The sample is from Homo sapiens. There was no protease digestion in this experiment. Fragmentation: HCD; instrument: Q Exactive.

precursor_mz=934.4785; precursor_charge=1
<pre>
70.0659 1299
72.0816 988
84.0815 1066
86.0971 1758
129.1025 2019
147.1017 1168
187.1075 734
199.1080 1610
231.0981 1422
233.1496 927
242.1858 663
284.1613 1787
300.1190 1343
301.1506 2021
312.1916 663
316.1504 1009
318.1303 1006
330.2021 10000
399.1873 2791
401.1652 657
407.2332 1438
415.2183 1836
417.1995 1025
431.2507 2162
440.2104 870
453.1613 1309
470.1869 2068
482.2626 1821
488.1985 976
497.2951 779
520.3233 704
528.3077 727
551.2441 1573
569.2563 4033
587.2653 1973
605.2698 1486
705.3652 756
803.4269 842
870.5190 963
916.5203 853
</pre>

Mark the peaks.
70.0659 [immonium P], 72.0816 [immonium V], 86.0971 [immonium L/I], 187.1075 [internal SV], 199.1080 [internal TP], 231.0981 [b2], 233.1496 [y2], 312.1916 [y3-H2O], 316.1504 [internal ESV], 318.1303 [b3], 330.2021 [y3], 399.1873 [b4-H2O], 417.1995 [b4], 431.2507 [y4], 587.2653 [b6-H2O]

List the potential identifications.
TESVSTPTL (confidence 90%)

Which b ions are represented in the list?
b2, b3 and b4.

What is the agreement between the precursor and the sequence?
By calculation the m/z is 934.4728, which means an error of +6.1 ppm.

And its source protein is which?
E3 ubiquitin-protein ligase HERC2 (HERC2, O95714), residues 4022 to 4030.